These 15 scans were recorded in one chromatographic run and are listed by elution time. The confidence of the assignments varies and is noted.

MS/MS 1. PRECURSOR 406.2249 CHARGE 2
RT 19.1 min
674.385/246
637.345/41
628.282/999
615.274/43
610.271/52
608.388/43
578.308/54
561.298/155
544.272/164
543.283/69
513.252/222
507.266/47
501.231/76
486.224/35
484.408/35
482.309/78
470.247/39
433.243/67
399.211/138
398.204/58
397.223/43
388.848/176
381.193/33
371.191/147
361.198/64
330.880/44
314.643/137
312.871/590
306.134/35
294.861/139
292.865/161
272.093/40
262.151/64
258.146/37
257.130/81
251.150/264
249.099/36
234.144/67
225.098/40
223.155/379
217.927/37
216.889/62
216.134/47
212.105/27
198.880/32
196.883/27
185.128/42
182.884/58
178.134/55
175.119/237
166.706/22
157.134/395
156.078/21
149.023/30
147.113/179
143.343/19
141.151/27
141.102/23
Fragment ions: a2 = 223.16, b2 = 251.15, y7 = 674.39, y1 = 147.11, y6-NH3 = 544.27, y6 = 561.30, y6-H2O = 543.28, y2 = 234.14, y5 = 433.24, b3-H2O = 361.20, b6 = 578.31, y2-H2O = 216.13, b5 = 507.27, prec-H2O++ = 397.22
Peptide call: HIQAGASK [90%]

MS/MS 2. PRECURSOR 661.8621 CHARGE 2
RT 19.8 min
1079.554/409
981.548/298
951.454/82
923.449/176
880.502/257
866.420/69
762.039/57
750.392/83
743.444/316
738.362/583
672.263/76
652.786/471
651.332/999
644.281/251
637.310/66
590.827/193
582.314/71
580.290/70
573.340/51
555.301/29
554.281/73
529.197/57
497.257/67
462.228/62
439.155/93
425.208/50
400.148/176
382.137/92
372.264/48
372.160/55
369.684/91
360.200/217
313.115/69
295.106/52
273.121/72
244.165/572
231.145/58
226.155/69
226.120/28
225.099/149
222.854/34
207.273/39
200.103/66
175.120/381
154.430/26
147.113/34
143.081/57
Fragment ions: y2 = 244.17, b11 = 1079.55, y7 = 743.44, y9 = 981.55, y8 = 880.50, y11++ = 590.83, b8 = 750.39, b10 = 951.45, y11-NH3++ = 582.31, b6 = 580.29, y2-H2O = 226.16, b7 = 637.31, b2 = 143.08, y5 = 573.34, b5-H2O = 425.21, y3 = 372.26, y1 = 147.11, y10++ = 555.30
Peptide call: AAAQTHGISNKPK [99%]

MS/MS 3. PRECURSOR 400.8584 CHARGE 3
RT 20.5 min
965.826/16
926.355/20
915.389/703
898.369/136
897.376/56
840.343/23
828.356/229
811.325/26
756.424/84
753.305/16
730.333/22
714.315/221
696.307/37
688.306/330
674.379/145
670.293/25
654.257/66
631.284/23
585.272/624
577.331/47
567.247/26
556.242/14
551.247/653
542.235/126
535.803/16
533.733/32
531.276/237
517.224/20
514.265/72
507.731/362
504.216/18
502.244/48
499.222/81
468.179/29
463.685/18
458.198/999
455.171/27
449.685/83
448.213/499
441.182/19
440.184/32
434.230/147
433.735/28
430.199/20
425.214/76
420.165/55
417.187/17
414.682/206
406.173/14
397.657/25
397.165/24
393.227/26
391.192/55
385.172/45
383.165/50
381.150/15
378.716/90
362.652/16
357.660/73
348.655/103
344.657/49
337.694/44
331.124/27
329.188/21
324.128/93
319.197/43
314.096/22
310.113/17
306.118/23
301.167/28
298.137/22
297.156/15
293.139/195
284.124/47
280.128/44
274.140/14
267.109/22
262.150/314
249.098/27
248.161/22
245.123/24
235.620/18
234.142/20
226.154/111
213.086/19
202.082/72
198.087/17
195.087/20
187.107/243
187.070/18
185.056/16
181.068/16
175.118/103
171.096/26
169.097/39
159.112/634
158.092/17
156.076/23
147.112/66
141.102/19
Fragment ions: y8++ = 458.20, y8 = 915.39, y10++ = 551.25, a2 = 159.11, y5 = 585.27, y4 = 448.21, y9++ = 507.73, y2 = 262.15, b2 = 187.11, y7 = 828.36, y6 = 714.32, y7++ = 414.68, y5++ = 293.14, y8-NH3 = 898.37, y6-H2O++ = 348.66, y1 = 175.12, int. EHG = 324.13, y8-NH3++ = 449.69, y9-NH3++ = 499.22, y6++ = 357.66, int. SN = 202.08, y8-H2O = 897.38, y3 = 391.19, b2-H2O = 169.10, y6-H2O = 696.31, int. SNEH = 468.18, int. EH-H2O = 249.10, int. SNE = 331.12, y7-NH3 = 811.33, y2-NH3 = 245.12, int. EHG-H2O = 306.12, int. EH = 267.11, y4-H2O = 430.20, int. HG = 195.09, int. GE = 187.07, y1-NH3 = 158.09, int. NEH = 381.15, int. SVS = 274.14, y7-NH3++ = 406.17
Peptide call: VSVSNEHGESR [99%]

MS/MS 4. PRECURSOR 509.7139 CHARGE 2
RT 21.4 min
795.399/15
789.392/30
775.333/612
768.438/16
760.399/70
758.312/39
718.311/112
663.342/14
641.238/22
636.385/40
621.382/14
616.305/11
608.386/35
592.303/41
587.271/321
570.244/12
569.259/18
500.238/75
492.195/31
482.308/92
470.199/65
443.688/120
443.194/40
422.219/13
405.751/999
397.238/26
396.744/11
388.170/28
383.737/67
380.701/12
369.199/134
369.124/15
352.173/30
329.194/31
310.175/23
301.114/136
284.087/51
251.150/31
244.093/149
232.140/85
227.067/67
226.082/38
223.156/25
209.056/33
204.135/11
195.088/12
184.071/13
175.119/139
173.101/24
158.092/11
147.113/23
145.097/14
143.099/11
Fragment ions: y7 = 775.33, y5 = 587.27, b2 = 244.09, y1 = 175.12, b3 = 301.11, y3 = 369.20, y8-NH3++ = 443.69, y6 = 718.31, y2 = 232.14, y4 = 500.24, b2-NH3 = 227.07, b3-NH3 = 284.09, y8-H2O++ = 443.19, y7-NH3 = 758.31, b2-H2O = 226.08, y3-NH3 = 352.17, y7++ = 388.17, y5-H2O = 569.26, int. HG = 195.09, y5-NH3 = 570.24, y1-NH3 = 158.09
Peptide call: DQGMSMHGR [99%]

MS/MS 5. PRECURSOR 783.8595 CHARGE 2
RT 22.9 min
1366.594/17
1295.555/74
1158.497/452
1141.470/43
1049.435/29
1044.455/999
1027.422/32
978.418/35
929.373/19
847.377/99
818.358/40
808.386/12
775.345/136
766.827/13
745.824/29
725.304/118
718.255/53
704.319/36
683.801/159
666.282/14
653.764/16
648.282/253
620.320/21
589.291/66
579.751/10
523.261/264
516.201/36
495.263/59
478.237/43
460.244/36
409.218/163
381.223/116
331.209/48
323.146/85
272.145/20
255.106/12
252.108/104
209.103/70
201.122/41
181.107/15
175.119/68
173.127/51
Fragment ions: y9 = 1044.46, y10 = 1158.50, b5 = 523.26, y11++ = 648.28, b4 = 409.22, y12++ = 683.80, prec-NH3++ = 775.35, a4 = 381.22, int. HN = 252.11, int. AHN = 323.15, y11 = 1295.56, int. AH = 209.10, y1 = 175.12, y5 = 589.29, a5 = 495.26, a2 = 173.13, y3 = 331.21, y10-NH3 = 1141.47, b2 = 201.12, y7 = 818.36, y6 = 704.32, b9 = 978.42, y9-NH3 = 1027.42, y12 = 1366.59, int. AH-CO = 181.11, y10++ = 579.75
Peptide call: SIAHNPENDEEGVR [99%]

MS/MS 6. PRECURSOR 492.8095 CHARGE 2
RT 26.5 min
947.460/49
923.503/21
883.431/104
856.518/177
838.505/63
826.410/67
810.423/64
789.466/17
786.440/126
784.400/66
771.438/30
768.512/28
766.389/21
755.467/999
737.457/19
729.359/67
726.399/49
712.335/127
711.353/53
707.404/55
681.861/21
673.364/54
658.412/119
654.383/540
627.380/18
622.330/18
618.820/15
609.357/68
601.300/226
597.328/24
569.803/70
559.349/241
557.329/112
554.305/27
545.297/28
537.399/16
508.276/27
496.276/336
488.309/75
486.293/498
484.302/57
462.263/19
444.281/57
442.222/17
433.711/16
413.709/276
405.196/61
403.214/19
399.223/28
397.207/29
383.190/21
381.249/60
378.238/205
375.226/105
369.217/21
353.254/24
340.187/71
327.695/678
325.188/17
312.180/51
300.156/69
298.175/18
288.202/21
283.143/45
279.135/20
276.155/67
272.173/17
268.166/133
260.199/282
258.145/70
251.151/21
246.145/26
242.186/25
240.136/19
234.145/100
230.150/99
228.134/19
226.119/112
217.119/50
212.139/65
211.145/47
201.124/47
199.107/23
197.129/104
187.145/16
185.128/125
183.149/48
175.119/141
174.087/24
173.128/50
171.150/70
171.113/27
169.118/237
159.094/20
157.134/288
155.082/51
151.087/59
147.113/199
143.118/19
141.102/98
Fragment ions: y7 = 755.47, int. PVAID = 496.28, y2 = 260.20, y5 = 559.35, y7++ = 378.24, y1 = 147.11, y8 = 856.52, int. PVA = 268.17, y6 = 658.41, y3 = 375.23, b2 = 230.15, y4 = 488.31, int. AID = 300.16, int. PVAIDL = 609.36, b2-H2O = 212.14, b8 = 838.51, int. PVAI = 381.25, prec-NH3++ = 484.30, b7-H2O = 707.40, int. VAID = 399.22, y2-H2O = 242.19, int. TPVA = 369.22, y7-H2O = 737.46, int. TPV = 298.18
Peptide call: KTPVAIDLK [99%]

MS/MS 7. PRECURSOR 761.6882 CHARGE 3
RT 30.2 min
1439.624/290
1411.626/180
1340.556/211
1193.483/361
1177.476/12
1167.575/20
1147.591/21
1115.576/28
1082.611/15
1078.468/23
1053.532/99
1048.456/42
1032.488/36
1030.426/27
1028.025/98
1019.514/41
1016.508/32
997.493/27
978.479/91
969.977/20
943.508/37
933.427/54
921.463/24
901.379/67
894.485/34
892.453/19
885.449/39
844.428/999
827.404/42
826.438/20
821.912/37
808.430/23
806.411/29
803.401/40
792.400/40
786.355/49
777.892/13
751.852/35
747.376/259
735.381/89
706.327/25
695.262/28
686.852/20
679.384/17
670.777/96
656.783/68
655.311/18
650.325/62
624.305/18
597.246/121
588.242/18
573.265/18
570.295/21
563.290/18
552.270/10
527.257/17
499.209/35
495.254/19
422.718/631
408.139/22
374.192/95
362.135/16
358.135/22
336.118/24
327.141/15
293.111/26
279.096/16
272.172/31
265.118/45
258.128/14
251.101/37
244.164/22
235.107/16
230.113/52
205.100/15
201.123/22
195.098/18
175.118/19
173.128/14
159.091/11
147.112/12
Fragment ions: y7 = 844.43, y7++ = 422.72, b11 = 1193.48, b13 = 1439.62, y6 = 747.38, b12 = 1340.56, a13 = 1411.63, b11++ = 597.25, b12++ = 670.78, y6++ = 374.19, y5 = 650.33, int. SAA = 230.11, a2 = 265.12, y7-NH3 = 827.40, y8 = 943.51, int. SY = 251.10, int. PGSAAD = 499.21, y2 = 272.17, b2 = 293.11, b10 = 1078.47, b3 = 408.14, y1 = 175.12, b11-H2O++ = 588.24, int. PPSYQ = 573.27, y4 = 563.29
Peptide call: YEDMRPGSAADFVPPSYQPR [99%]

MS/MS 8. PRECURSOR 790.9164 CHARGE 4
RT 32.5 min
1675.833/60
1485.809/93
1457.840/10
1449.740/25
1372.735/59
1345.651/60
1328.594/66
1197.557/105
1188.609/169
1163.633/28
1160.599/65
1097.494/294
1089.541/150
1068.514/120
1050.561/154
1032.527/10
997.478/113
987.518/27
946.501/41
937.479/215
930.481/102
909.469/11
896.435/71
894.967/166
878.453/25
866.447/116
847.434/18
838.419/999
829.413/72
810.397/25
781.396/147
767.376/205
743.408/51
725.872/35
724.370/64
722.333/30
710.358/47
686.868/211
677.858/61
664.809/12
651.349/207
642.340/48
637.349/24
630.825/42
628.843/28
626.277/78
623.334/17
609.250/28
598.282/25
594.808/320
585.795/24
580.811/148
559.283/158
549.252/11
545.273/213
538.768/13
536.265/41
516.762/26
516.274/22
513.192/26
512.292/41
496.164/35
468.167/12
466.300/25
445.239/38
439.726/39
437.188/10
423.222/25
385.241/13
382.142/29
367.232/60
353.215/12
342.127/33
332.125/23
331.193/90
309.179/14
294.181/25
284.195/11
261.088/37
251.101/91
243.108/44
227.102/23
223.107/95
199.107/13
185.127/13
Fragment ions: y17++ = 838.42, b12++ = 594.81, y10 = 937.48, b11++ = 545.27, b14++ = 686.87, b13++ = 651.35, y8 = 767.38, b12 = 1188.61, y18++ = 894.97, y17+++ = 559.28, y11 = 1050.56, b11 = 1089.54, b7 = 781.40, y9 = 866.45, y19++ = 930.48, b15 = 1485.81, y3 = 331.19, int. PEDGNL = 626.28, y17-H2O++ = 829.41, b6 = 724.37, b14-H2O++ = 677.86, y17 = 1675.83, b14 = 1372.74, b15++ = 743.41, b13-H2O++ = 642.34, y7 = 710.36, b2 = 243.11, b11-H2O++ = 536.27, b4 = 512.29, b8++ = 439.73, y4 = 445.24, int. PED = 342.13, int. PEDGN = 513.19, b10++ = 516.76, y15 = 1449.74, b8 = 878.45, int. PE = 227.10, y5 = 516.27, int. LA = 185.13, int. PE-CO = 199.11, int. VLA = 284.20, b10 = 1032.53
Peptide call: NQIRPDGPPGGVLALPEDGNLLAVGGHANPSK [99%]
Another precursor seems to contribute: SYMEATDGTSIEFK [z=2] - b2 = 251.10, y2 = 294.18, b3 = 382.14, y3 = 423.22, y5 = 623.33, y8 = 896.44, y9 = 997.48, y10 = 1068.51, y11 = 1197.56, y12 = 1328.59

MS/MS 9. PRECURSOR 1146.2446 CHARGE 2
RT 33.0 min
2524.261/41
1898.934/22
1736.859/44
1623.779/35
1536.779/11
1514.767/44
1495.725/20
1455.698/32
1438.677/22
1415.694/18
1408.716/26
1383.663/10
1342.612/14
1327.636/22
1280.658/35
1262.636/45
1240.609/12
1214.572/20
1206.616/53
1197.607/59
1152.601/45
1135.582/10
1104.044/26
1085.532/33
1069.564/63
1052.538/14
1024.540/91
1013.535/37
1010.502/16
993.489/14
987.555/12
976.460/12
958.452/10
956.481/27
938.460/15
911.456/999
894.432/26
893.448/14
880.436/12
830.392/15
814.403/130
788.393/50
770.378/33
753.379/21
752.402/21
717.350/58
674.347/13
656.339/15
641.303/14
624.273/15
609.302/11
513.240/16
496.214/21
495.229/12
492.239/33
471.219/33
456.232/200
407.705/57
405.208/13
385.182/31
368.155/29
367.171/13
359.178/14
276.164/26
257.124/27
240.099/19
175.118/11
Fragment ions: none
Peptide call: unknown

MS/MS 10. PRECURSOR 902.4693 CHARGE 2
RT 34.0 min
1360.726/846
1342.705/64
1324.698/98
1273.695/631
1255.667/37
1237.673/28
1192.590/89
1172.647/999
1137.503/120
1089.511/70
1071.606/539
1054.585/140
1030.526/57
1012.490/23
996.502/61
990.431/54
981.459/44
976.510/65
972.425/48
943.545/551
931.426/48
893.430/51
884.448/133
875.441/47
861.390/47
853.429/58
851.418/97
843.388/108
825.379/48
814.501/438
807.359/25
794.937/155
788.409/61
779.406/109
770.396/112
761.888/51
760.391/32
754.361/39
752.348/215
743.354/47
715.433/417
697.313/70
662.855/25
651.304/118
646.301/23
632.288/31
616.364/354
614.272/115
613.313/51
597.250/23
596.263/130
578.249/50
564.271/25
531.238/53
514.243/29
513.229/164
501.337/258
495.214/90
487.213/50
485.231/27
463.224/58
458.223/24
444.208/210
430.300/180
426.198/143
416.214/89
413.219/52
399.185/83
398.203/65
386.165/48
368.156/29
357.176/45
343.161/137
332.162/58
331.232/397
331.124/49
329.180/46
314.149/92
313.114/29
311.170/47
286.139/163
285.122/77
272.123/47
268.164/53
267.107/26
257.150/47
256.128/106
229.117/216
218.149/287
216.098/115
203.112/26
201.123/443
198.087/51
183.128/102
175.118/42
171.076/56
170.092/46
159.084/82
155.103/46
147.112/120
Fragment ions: y11 = 1172.65, y13 = 1360.73, y12 = 1273.70, y9 = 943.55, y10 = 1071.61, a2 = 201.12, y8 = 814.50, y7 = 715.43, y3 = 331.23, y6 = 616.36, y2 = 218.15, y5 = 501.34, b2 = 229.12, b5 = 444.21, y4 = 430.30, b6-H2O = 513.23, b3 = 286.14, b5-H2O = 426.20, b4 = 343.16, y1 = 147.11, int. GGT = 216.10, b7-H2O = 614.27, y16-H2O++ = 779.41, b9-H2O = 843.39, a5 = 416.21, b11 = 1089.51, y13-H2O = 1342.71, y16++ = 788.41, b10 = 990.43, b6 = 531.24, int. GGT-H2O = 198.09, b10-H2O = 972.43, b9 = 861.39, int. LGGT = 329.18, int. QEV = 357.18, b7 = 632.29, int. TQEV = 458.22
Peptide call: DLGGTSTTQEVVDAVIAK [99%]

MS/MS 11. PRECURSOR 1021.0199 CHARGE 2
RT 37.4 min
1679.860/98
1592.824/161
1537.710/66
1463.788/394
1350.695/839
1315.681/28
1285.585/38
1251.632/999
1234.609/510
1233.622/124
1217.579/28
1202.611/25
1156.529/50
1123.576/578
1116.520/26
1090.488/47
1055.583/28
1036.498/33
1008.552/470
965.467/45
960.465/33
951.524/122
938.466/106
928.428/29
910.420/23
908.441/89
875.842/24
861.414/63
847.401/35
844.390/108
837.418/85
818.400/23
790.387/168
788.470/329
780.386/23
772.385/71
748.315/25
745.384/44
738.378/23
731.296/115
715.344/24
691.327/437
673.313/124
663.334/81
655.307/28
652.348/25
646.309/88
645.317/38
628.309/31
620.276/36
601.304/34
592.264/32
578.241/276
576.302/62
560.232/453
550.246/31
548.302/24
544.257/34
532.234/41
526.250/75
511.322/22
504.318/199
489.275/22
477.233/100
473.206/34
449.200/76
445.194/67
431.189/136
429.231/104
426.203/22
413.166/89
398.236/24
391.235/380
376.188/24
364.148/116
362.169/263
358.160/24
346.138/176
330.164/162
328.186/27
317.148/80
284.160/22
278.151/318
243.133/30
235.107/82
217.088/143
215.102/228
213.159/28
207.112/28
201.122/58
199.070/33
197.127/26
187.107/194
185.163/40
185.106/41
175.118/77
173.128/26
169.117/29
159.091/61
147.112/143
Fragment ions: y11 = 1251.63, y12 = 1350.70, y10 = 1123.58, y11-NH3 = 1234.61, y9 = 1008.55, b5-H2O = 560.23, b6 = 691.33, y13 = 1463.79, y3 = 391.24, y7 = 788.47, y2 = 278.15, b5 = 578.24, b3 = 362.17, b2 = 215.10, y4 = 504.32, a2 = 187.11, int. FSE-H2O = 346.14, b7 = 790.39, int. SEL = 330.16, y14 = 1592.82, y1 = 147.11, b4-H2O = 431.19, b6-H2O = 673.31, y11-H2O = 1233.62, y8 = 951.52, int. FSE = 364.15, int. SELV = 429.23, int. FSEL = 477.23, y15 = 1679.86, int. FS = 235.11, a6 = 663.33, b4 = 449.20, b7-H2O = 772.39, b14 = 1537.71, b10 = 1090.49, int. LV-CO = 185.16, a5 = 550.25, int. EL = 243.13, int. LV = 213.16, int. FS-CO = 207.11, int. GNLI = 398.24
Peptide call: DVFSELVQDGYGNLIIMK [99%]

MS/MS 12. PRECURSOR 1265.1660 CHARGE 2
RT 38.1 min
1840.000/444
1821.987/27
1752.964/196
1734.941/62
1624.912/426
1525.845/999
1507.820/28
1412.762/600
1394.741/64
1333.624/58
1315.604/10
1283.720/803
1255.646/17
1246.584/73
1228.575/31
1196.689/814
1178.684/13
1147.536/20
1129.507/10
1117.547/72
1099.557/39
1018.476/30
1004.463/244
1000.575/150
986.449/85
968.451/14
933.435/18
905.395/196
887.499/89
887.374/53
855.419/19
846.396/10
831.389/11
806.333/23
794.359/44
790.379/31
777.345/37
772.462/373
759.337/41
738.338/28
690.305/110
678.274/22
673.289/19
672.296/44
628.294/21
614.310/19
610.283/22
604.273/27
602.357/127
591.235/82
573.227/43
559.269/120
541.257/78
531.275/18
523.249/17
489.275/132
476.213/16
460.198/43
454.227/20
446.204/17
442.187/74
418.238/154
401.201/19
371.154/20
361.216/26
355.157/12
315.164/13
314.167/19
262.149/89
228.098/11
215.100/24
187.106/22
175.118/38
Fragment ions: y15 = 1525.85, y12 = 1196.69, y13 = 1283.72, y14 = 1412.76, y18 = 1840.00, y16 = 1624.91, y8 = 772.46, b10 = 1004.46, b9 = 905.40, y17 = 1752.96, y4 = 418.24, y10 = 1000.58, y5 = 489.28, y6 = 602.36, b6 = 559.27, b7 = 690.31, y2 = 262.15, y9 = 887.50, b10-H2O = 986.45, b6-H2O = 541.26, b12 = 1246.58, b11 = 1117.55, y14-H2O = 1394.74, y17-H2O = 1734.94, b13 = 1333.62, b9-H2O = 887.37, b7-H2O = 672.30, b8-H2O = 759.34, y1 = 175.12, b8 = 777.35, b12-H2O = 1228.58, y15-H2O = 1507.82, y18-H2O = 1821.99, y3 = 361.22, b2 = 215.10, a2 = 187.11, b3 = 314.17, b4 = 401.20, a6 = 531.28, int. MSQV = 446.20, int. SQV = 315.16, y12-H2O = 1178.68, b13-H2O = 1315.60
Peptide call: VDVSSAMSQVLESPVLDGLLAGVSR [99%]

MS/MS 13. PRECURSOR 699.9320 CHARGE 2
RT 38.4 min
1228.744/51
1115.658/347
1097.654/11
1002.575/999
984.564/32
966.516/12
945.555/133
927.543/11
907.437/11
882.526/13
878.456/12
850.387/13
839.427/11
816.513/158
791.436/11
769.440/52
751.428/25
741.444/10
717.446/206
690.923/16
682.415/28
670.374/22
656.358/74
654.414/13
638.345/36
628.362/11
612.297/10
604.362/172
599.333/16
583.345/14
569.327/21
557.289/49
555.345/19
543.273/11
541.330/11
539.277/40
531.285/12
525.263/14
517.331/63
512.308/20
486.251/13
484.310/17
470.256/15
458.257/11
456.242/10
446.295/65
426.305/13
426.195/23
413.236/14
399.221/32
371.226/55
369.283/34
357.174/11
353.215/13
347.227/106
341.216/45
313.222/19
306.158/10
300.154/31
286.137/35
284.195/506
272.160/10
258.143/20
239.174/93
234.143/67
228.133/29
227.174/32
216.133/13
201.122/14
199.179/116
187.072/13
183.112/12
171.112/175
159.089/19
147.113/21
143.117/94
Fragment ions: none
Peptide call: not identified

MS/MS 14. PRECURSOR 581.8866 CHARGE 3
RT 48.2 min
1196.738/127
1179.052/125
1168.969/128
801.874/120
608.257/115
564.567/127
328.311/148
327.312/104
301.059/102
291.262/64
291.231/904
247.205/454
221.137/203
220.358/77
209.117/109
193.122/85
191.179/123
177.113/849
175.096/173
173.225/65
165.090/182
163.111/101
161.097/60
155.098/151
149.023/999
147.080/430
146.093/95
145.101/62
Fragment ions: none
Peptide call: not identified

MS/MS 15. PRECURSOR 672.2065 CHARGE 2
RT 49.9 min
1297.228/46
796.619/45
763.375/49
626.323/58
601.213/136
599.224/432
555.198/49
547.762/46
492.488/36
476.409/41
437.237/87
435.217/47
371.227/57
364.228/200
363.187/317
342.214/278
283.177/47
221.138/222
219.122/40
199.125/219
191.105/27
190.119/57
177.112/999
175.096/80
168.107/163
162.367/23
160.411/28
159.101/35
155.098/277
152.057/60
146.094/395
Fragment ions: none
Peptide call: unknown

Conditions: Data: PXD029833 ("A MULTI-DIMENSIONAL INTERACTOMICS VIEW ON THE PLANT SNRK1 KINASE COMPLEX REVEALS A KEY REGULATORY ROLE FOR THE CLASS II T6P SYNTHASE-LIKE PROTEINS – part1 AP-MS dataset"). The sample was sourced from Arabidopsis thaliana. The enzyme used for digestion was trypsin.